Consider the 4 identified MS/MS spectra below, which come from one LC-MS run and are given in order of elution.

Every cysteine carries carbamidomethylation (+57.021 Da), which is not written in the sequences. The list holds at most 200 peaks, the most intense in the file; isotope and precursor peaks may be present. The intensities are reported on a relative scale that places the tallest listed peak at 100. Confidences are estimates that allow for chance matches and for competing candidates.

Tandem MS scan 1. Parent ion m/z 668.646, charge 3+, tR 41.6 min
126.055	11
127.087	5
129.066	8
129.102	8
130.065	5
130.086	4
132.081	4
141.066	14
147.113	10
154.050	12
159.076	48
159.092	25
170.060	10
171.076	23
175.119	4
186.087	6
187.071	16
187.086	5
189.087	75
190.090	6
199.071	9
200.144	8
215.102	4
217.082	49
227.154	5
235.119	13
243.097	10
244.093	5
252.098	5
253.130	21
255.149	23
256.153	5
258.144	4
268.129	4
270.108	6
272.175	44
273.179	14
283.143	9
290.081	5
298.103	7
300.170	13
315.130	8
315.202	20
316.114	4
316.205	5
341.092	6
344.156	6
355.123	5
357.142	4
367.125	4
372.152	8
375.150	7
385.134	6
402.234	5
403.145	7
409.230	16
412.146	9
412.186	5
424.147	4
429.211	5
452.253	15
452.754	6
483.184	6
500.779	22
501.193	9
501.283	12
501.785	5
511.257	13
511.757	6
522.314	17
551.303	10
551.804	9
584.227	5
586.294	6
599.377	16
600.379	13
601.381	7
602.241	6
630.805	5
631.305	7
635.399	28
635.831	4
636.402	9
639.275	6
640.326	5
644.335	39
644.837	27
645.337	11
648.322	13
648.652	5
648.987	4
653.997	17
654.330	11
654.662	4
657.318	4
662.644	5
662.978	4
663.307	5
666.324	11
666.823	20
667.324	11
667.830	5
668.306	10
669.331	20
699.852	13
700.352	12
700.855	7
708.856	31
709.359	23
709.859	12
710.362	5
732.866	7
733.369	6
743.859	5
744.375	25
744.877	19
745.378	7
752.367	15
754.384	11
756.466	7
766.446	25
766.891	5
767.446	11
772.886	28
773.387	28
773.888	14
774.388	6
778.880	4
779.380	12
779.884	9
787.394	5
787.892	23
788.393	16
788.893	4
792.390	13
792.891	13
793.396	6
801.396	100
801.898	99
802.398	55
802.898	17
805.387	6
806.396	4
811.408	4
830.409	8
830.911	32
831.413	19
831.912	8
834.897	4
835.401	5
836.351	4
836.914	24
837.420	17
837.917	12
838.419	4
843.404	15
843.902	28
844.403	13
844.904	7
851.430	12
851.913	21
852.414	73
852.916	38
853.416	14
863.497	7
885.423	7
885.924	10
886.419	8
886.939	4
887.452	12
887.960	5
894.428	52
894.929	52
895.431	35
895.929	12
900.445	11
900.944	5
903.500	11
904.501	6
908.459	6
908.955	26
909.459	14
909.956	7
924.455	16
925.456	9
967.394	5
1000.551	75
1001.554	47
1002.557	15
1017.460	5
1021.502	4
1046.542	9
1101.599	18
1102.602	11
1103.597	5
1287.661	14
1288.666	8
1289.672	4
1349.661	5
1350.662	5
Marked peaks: y2 = 253.130 | y3 = 409.230 | y4 = 522.314 | y5 = 635.399 | y6 = 766.446 | y7 = 903.500 | y7 2+ = 452.253 | y8 = 1000.551 | y8 2+ = 500.779 | y9 = 1101.599 | y9 2+ = 551.303 | y11 = 1287.661 | y11 2+ = 644.335 | y12 2+ = 708.856 | y13 2+ = 744.375 | y14 2+ = 772.886 | y15 2+ = 801.396 | y16 2+ = 836.914 | y17 2+ = 894.428 | b2 = 217.082 | b4 = 403.145 | y2-H2O = 235.119 | y12-H2O 2+ = 699.852 | y15-H2O 2+ = 792.390 | y17-H2O 2+ = 885.423 | b2-H2O = 199.071 | b4-H2O = 385.134 | a2 = 189.087 | a4 = 375.150 | parent-H2O 3+ = 662.644 | AG internal = 129.066 | DA-CO internal = 159.076 | AGG internal = 186.087 | DA internal = 187.071 | DAG internal = 244.093 | EDA-H2O internal = 298.103 | GGAE internal = 315.130 | EDA internal = 316.114 | a2 isotope = 190.090 | y7 2+ isotope = 452.754 | y8 2+ isotope = 501.283 | y8 2+ 2nd isotope = 501.785 | y9 2+ isotope = 551.804 | y5 isotope = 636.402 | y11 2+ isotope = 644.837 | y11 2+ 2nd isotope = 645.337 | parent-H2O 3+ isotope = 662.978 | parent-H2O 3+ 2nd isotope = 663.307 | y12-H2O 2+ isotope = 700.352 | y12-H2O 2+ 2nd isotope = 700.855 | y12 2+ isotope = 709.359 | y12 2+ 2nd isotope = 709.859 | y12 2+ 3rd isotope = 710.362 | y13 2+ isotope = 744.877 | y13 2+ 2nd isotope = 745.378 | y6 isotope = 767.446 | y14 2+ isotope = 773.387 | y14 2+ 2nd isotope = 773.888 | y14 2+ 3rd isotope = 774.388 | y15-H2O 2+ isotope = 792.891 | y15-H2O 2+ 2nd isotope = 793.396 | y15 2+ isotope = 801.898 | y15 2+ 2nd isotope = 802.398 | y15 2+ 3rd isotope = 802.898 | y16 2+ isotope = 837.420 | y16 2+ 2nd isotope = 837.917 | y16 2+ 3rd isotope = 838.419 | y17-H2O 2+ isotope = 885.924 | y17-H2O 2+ 2nd isotope = 886.419 | y17 2+ isotope = 894.929 | y17 2+ 2nd isotope = 895.431 | y17 2+ 3rd isotope = 895.929 | y7 isotope = 904.501 | y8 isotope = 1001.554 | y8 2nd isotope = 1002.557 | y9 isotope = 1102.602 | y9 2nd isotope = 1103.597 | y11 isotope = 1288.666 | y11 2nd isotope = 1289.672
Best candidate: SEDAGGAEGETPHMLLRPH
Confidence in the match: very high, 99%
Next best: nothing close
Theoretical neutral mass: 2002.9167 Da
Bond coverage: 15 of 18
Protein: Proteoglycan 4 (PRG4, Q92954)
Protein's organism: Homo sapiens
Termini: one end was not made by the enzyme
Residues the ladder does not order: S1-E2, G9-E10, P18-H19

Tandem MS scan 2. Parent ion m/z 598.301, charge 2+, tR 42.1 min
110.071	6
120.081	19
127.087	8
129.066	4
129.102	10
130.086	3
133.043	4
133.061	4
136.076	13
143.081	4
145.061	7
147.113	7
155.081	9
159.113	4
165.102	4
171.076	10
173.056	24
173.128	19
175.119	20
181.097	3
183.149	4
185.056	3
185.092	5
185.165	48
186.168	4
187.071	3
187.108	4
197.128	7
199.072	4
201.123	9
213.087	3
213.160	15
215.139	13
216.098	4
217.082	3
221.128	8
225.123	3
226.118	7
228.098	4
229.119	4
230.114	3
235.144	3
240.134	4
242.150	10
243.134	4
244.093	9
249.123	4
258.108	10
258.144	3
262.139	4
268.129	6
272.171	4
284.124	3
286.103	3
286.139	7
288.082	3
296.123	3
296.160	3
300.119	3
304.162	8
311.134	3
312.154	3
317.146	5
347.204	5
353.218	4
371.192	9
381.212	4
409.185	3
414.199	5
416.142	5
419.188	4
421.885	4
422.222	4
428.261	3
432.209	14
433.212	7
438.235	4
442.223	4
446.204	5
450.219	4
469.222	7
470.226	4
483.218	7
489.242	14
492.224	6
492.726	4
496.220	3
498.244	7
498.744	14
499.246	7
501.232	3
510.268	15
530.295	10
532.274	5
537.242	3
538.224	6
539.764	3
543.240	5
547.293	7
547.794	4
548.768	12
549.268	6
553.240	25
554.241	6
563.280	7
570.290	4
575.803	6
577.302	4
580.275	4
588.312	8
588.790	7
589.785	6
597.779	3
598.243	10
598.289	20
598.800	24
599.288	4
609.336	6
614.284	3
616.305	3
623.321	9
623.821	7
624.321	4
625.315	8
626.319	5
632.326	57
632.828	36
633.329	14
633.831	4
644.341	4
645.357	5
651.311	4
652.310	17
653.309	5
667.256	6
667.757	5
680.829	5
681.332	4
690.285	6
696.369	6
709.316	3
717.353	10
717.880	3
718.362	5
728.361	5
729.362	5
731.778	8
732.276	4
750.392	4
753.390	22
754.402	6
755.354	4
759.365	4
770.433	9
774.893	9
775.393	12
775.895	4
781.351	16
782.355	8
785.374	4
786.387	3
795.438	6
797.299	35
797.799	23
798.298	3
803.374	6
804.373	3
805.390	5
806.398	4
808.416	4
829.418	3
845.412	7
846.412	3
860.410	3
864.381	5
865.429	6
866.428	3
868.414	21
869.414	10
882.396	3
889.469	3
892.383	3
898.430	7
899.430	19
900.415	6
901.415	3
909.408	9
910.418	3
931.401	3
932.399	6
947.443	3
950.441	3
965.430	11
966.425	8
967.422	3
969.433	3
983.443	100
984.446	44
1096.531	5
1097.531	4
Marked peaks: y1 = 175.119 | y3 = 347.204 | y4 = 510.268 | y5 = 609.336 | y6 = 696.369 | y7 = 753.390 | y8 = 868.414 | y9 = 983.443 | y9 2+ = 492.224 | y10 = 1096.531 | y10 2+ = 548.768 | b2 = 213.160 | b9 = 950.441 | y9-H2O = 965.430 | y9-H2O 2+ = 483.218 | y10-H2O 2+ = 539.764 | a2 = 185.165 | parent-NH3 2+ = 589.785 | N(deam)DG internal = 288.082 | imm. Y = 136.076 | a2 isotope = 186.168 | y9 2+ isotope = 492.726 | y10 2+ isotope = 549.268 | y8 isotope = 869.414 | y9-H2O isotope = 966.425 | y9-H2O 2nd isotope = 967.422 | y9 isotope = 984.446 | y10 isotope = 1097.531
Best candidate: VLN(deam)DGSVYTAR
Confidence in the match: very high, 99%
Next best: nothing close
Theoretical neutral mass: 1194.5881 Da
Bond coverage: 10 of 10
Protein: Desmocollin-3 (DSC3, Q14574)
Protein's organism: Homo sapiens
Residues the ladder does not order: none

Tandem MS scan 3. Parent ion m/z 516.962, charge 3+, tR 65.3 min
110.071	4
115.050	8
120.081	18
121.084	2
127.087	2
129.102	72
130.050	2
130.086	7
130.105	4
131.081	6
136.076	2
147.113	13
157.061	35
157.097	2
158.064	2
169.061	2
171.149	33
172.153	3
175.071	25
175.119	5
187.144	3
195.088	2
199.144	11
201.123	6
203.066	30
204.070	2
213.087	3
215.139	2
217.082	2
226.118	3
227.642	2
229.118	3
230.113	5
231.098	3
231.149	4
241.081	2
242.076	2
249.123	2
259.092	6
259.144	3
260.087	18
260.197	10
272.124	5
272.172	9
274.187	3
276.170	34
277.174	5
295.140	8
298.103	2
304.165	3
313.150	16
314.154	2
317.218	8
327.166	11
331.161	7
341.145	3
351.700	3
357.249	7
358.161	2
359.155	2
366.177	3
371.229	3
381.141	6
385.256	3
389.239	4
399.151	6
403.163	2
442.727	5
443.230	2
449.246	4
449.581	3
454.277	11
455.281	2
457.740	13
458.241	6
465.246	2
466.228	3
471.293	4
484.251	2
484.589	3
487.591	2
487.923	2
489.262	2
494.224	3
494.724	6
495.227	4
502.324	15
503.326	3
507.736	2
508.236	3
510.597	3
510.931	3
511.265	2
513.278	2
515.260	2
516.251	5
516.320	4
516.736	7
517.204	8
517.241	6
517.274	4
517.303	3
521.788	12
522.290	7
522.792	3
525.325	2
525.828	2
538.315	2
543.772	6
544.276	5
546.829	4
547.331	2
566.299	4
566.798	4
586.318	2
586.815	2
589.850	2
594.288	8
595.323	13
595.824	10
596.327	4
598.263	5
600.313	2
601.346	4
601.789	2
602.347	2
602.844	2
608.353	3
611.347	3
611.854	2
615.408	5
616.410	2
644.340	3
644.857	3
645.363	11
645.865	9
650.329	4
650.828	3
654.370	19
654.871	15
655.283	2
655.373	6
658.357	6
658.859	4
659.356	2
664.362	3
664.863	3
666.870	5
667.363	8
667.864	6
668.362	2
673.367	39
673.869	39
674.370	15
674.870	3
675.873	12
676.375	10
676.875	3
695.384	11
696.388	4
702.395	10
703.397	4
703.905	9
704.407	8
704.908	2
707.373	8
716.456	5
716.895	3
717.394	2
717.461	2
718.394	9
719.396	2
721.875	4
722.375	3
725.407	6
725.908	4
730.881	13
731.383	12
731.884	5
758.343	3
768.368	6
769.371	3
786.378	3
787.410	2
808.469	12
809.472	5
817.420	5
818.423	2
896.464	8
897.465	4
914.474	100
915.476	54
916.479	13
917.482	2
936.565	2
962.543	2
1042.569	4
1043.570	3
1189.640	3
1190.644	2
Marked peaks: y1 = 147.113 | y2 = 260.197 | y3 = 357.249 | y4 = 471.293 | y5 = 608.353 | y6 = 695.384 | y7 = 808.469 | y9 2+ = 546.829 | y10 2+ = 611.347 | y11 2+ = 675.873 | y12 2+ = 725.407 | b2 = 199.144 | y1-H2O = 129.102 | y1-NH3 = 130.086 | y8-NH3 = 962.543 | y9-NH3 2+ = 538.315 | y11-H2O 2+ = 666.870 | y11-NH3 2+ = 667.363 | y12-NH3 2+ = 716.895 | a2 = 171.149 | imm. H = 110.071 | y1-H2O isotope = 130.105 | a2 isotope = 172.153 | y9 2+ isotope = 547.331 | y10 2+ isotope = 611.854 | y11-NH3 2+ isotope = 667.864 | y11-NH3 2+ 2nd isotope = 668.362 | y11 2+ isotope = 676.375 | y11 2+ 2nd isotope = 676.875 | y6 isotope = 696.388 | y12-NH3 2+ isotope = 717.394 | y12 2+ isotope = 725.908 | y7 isotope = 809.472
Best candidate: VVEELK(carb)LSHNPLK
Confidence in the match: high, 90%
Next best: nothing close
Theoretical neutral mass: 1547.8671 Da
Bond coverage: 11 of 12
Protein: Chondroadherin (CHAD, O15335)
Protein's organism: Homo sapiens
Residues the ladder does not order: L5-K6

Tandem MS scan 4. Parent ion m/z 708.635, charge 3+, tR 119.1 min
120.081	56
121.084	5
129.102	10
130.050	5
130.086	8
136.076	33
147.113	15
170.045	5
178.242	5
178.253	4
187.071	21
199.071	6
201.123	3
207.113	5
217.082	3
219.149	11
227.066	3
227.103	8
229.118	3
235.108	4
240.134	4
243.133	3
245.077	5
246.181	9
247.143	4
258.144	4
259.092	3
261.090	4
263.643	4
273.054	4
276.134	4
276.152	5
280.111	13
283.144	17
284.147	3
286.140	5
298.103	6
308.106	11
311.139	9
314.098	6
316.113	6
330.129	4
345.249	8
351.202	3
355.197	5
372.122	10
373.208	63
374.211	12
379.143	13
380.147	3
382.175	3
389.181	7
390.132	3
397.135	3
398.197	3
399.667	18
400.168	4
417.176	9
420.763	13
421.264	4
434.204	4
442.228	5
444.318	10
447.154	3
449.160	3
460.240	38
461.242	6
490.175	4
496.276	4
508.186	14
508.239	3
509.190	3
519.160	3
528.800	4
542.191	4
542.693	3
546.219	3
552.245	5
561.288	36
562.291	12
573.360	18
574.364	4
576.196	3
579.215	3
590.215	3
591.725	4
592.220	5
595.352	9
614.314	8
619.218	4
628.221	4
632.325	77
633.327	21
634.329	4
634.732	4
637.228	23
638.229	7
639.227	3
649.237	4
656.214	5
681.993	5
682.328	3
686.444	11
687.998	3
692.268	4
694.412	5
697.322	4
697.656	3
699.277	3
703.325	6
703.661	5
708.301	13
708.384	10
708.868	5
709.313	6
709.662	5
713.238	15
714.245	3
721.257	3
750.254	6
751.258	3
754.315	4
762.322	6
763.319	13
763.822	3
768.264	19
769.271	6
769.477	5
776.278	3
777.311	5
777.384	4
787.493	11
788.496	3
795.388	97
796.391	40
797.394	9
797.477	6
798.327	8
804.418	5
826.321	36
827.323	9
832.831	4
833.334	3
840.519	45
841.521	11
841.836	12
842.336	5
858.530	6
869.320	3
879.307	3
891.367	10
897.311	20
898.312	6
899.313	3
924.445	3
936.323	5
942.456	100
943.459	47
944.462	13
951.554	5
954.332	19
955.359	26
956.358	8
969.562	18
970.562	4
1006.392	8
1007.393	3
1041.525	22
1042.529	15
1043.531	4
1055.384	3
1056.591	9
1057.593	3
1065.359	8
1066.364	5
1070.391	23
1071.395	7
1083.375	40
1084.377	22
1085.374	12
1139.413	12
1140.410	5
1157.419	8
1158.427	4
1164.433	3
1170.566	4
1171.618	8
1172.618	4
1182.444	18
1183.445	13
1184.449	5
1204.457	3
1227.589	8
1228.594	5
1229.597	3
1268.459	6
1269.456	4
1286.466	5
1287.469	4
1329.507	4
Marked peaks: y1 = 147.113 | y2 = 276.152 | y3 = 373.208 | y4 = 460.240 | y5 = 561.288 | y6 = 632.325 | y7 = 795.388 | y7 2+ = 398.197 | y8 = 942.456 | y9 = 1041.525 | y10 = 1170.566 | y11 = 1227.589 | b2 = 308.106 | b3 = 379.143 | b4 = 508.186 | b5 = 637.228 | b6 = 768.264 | b7 = 897.311 | b8 = 954.332 | b9 = 1083.375 | b10 = 1182.444 | b11 = 1329.507 | y1-H2O = 129.102 | y1-NH3 = 130.086 | y2-H2O = 258.144 | y3-H2O = 355.197 | y4-H2O = 442.228 | y6-H2O = 614.314 | y7-H2O = 777.384 | y8-H2O = 924.445 | b4-H2O = 490.175 | b5-H2O = 619.218 | b6-H2O = 750.254 | b7-H2O = 879.307 | b8-H2O = 936.323 | b9-H2O = 1065.359 | b10-H2O = 1164.433 | a2 = 280.111 | a7 = 869.320 | a9 = 1055.384 | EG internal = 187.071 | EV-CO internal = 201.123 | YA-CO internal = 207.113 | VF-CO internal = 219.149 | PE internal = 227.103 | EV internal = 229.118 | YA internal = 235.108 | VF internal = 247.143 | EE internal = 259.092 | EM internal = 261.090 | FY-CO internal = 283.144 | GEV internal = 286.140 | EGE-H2O internal = 298.103 | FY internal = 311.139 | EGE internal = 316.113 | AEE internal = 330.129 | EEM-H2O internal = 372.122 | FYA internal = 382.175 | EEM internal = 390.132 | EMEG internal = 447.154 | imm. F = 120.081 | imm. Y = 136.076 | imm. F isotope = 121.084 | FY-CO internal isotope = 284.147 | y3 isotope = 374.211 | b3 isotope = 380.147 | y4 isotope = 461.242 | b4 isotope = 509.190 | y5 isotope = 562.291 | y6 isotope = 633.327 | y6 2nd isotope = 634.329 | b5 isotope = 638.229 | b5 2nd isotope = 639.227 | b6-H2O isotope = 751.258 | b6 isotope = 769.271 | y7 isotope = 796.391 | y7 2nd isotope = 797.394 | b7 isotope = 898.312 | b7 2nd isotope = 899.313 | y8 isotope = 943.459 | y8 2nd isotope = 944.462 | y9 isotope = 1042.529 | y9 2nd isotope = 1043.531 | b9-H2O isotope = 1066.364 | b9 isotope = 1084.377 | b9 2nd isotope = 1085.374 | b10 isotope = 1183.445 | b10 2nd isotope = 1184.449 | y11 isotope = 1228.594 | y11 2nd isotope = 1229.597
Best candidate: CFAEEMEGEVFYATSPEK
Confidence in the match: very high, 99%
Next best: nothing close
Theoretical neutral mass: 2122.8864 Da
Bond coverage: 16 of 17
Protein: Aggrecan core protein (ACAN, P16112)
Protein's organism: Homo sapiens
Termini: one end was not made by the enzyme
Residues the ladder does not order: C1-F2

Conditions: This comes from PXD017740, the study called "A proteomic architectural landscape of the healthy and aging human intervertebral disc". The sample originates from Homo sapiens. Experimental condition: material: intervertebral disc; extract: 4M guanidine hydrochloride extract, tryptic peptides; fraction: high pH reversed-phase fraction 2. Proteins were subjected to digestion with trypsin. Peptides were fragmented with HCD and the spectra were recorded on Orbitrap Fusion Lumos.